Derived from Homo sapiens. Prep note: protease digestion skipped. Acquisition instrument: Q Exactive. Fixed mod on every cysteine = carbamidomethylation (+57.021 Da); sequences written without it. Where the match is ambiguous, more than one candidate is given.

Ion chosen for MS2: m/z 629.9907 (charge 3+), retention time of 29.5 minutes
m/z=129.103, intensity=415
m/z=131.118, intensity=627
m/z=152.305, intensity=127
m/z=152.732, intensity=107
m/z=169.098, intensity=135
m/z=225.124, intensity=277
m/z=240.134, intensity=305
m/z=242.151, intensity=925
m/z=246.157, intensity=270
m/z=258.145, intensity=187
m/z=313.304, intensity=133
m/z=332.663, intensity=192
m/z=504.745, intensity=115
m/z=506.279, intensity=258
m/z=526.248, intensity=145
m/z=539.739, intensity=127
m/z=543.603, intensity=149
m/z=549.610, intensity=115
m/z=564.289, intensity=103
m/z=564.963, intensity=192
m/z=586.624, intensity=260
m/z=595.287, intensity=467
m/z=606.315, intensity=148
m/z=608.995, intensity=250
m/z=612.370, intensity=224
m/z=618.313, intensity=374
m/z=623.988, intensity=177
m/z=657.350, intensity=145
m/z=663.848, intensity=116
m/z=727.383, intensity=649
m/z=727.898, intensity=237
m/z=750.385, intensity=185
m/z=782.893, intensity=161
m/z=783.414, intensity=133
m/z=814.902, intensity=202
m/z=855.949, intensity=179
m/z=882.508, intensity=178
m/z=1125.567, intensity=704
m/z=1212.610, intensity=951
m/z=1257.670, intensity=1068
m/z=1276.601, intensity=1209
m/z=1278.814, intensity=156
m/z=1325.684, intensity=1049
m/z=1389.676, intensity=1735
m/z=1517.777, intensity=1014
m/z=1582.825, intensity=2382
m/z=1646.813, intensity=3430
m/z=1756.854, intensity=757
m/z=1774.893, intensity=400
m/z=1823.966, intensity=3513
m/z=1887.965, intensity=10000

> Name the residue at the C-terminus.
A, alanine.

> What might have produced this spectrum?
LQEKLSPLGEEM(ox)RDRA
Confidence: high, 99%
Lower-ranked matches: none

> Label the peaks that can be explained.
b2-NH3 = 225.124, b2 = 242.151, y2 = 246.157, y5++ = 332.663, y14+++ = 549.610, y10++ = 595.287, b5 = 612.370, parent-H2O+++ = 623.988, y13-H2O++ = 750.385, y14-H2O++ = 814.902, y10-CH4SO = 1125.567, y11 = 1276.601, y12-CH4SO = 1325.684, y12 = 1389.676, y13 = 1517.777, y14-CH4SO = 1582.825, y14 = 1646.813, y15-H2O = 1756.854, y15 = 1774.893, parent = 1887.965